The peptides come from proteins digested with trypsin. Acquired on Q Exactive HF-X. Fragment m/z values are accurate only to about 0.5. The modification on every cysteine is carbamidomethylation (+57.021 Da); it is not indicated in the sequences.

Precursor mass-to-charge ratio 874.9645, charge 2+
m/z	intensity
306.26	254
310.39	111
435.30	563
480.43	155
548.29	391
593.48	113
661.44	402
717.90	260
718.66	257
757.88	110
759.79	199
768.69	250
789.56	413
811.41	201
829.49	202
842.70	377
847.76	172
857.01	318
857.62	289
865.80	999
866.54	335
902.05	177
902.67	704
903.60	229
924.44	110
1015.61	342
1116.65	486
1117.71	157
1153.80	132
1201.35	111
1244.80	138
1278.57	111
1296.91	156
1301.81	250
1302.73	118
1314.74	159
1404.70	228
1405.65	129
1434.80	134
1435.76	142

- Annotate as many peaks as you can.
  306.26 -> y2 +MR, 435.30 -> y3 +E, 548.29 -> y4 +L, 661.44 -> y5 +L, 789.56 -> y6 +Q, 902.67 -> y7 +L, 1015.61 -> y8 +I, 1116.65 -> y9 +T, 1244.80 -> y10 +Q, 1301.81 -> y11 +G, 1314.74 -> b13, 829.49 -> b9-H2O, 1296.91 -> b13-H2O, 865.80 -> parent-H2O++, 903.60 -> y7 M+1, 1117.71 -> y9 M+1, 1302.73 -> y11 M+1

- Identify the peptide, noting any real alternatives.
  TTGSTGQTILQLLEMR - 99%

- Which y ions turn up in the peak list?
  y2, y3, y4, y5, y6, y7, y8, y9, y10 and y11.

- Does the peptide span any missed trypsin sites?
  None were missed.

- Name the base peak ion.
  The ion parent-H2O++ gives the peak at m/z 865.80; it corresponds to the whole peptide after loss of water.